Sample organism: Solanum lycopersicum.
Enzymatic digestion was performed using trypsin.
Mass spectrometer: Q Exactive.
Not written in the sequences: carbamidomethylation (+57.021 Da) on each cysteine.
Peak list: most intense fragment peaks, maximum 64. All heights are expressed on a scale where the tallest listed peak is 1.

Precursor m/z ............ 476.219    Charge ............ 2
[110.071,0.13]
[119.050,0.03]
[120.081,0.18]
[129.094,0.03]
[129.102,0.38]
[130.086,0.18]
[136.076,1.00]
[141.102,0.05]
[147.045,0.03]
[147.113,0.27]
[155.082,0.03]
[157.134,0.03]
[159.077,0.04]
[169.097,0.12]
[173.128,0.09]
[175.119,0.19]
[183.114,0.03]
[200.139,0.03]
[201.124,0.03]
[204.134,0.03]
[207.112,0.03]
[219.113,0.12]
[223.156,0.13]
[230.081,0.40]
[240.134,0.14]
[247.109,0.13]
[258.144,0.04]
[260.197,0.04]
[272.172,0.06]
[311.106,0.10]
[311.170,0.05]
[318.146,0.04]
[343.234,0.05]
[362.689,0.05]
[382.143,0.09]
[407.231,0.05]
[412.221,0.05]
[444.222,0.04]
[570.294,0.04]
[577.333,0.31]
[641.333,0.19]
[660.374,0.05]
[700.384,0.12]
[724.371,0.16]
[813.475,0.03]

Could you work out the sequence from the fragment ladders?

The precursor at m/z 476.219 with charge 2+ has a neutral mass of 950.423 Da.

y ions in order from the C-terminus, measured from water plus a proton (19.018):
y1 147.113: +128.095 = K
y2 260.197: +113.084 = L/I
y3 407.231: +147.034 = M(+15.99)
y4 570.294: +163.063 = Y
y5 641.333: +71.039 = A
From the final y ion to the full peptide (MH+): 310.10 = a gap, perhaps M(+15.99) + Y

Take a proton (1.007) as the start and read the b series from the N-terminus:
b2 311.106: +310.099 = a gap, perhaps M(+15.99) + Y
b3 382.143: +71.037 = A

What the steps support is <gap 310.099>AYM(+15.99)LK; they leave the rest open. Any L could be I.

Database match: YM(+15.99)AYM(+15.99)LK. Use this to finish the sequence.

The gap of 310.099 is YM(+15.99), calculated 310.099.
Total: 950.424 Da calculated, 950.423 Da from the precursor.

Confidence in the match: 99%
Assigned peaks: y1-H2O 129.102, y1-NH3 130.086, immonium Y 136.076, y1 147.113, b2-CH4SO 247.109, y2 260.197, b2 311.106, b3-CH4SO 318.146, y3-CH4SO 343.234, b3 382.143, y3 407.231, prec-CH4SO++ 444.222, y4 570.294, y5-CH4SO 577.333, y5 641.333, y6-CH4SO 724.371